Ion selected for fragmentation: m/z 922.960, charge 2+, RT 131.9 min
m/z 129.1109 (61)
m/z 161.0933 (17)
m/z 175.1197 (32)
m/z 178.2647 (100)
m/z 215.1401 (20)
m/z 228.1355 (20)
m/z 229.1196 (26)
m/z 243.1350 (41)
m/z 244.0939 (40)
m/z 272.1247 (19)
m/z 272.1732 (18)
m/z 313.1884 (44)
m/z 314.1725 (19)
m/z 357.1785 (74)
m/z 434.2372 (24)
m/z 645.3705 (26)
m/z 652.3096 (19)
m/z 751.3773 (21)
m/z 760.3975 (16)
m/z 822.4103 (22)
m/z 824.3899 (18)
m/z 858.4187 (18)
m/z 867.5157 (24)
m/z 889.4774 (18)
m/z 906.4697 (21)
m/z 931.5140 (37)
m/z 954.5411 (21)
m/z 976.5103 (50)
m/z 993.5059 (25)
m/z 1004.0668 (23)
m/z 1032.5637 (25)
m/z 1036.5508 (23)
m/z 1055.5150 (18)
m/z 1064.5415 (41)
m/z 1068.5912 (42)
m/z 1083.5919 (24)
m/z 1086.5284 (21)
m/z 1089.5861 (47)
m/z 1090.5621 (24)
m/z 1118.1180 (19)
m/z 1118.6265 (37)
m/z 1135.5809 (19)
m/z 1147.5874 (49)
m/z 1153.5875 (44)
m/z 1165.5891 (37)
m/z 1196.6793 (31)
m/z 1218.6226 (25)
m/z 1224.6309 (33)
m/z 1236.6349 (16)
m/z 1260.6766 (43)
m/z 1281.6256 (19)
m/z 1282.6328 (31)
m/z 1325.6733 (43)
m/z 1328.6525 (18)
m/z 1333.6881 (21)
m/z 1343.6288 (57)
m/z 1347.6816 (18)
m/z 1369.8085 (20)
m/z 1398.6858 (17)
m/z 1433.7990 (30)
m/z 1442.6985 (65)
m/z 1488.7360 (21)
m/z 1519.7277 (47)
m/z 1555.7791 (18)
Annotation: 161.09 is y2, 228.14 is internal GAV, 229.12 is b2, 272.12 is y3-H2O, 314.17 is internal LEA, 357.18 is b3, 1135.58 is y12-H2O, 1153.59 is y12, 1224.63 is y13, 1325.67 is y14, 1343.63 is b13, 1442.70 is b14, 1488.74 is y15, 1555.78 is b15
Peptide: IDQYTASALDHGAVLEAA, probability 99%
PTMs: none
Molecular formula: C80H125N21O29
Monoisotopic mass: 1843.8952 Da
Backbone bonds with an ion: 9 of 17
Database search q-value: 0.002
Protein match: NADH-quinone oxidoreductase subunit F (nuoF1, Q2K9S8)

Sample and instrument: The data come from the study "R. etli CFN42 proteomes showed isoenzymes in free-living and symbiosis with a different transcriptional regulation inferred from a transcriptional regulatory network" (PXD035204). Sample species: Rhizobium etli CFN 42. Conditions of this sample: strain: CFN42; material: bacteroids from root nodules; setting: symbiosis with Phaseolus vulgaris; time: 18 days post-inoculation. The sample was digested using trypsin. Acquisition details: instrument LTQ, fragmentation HCD.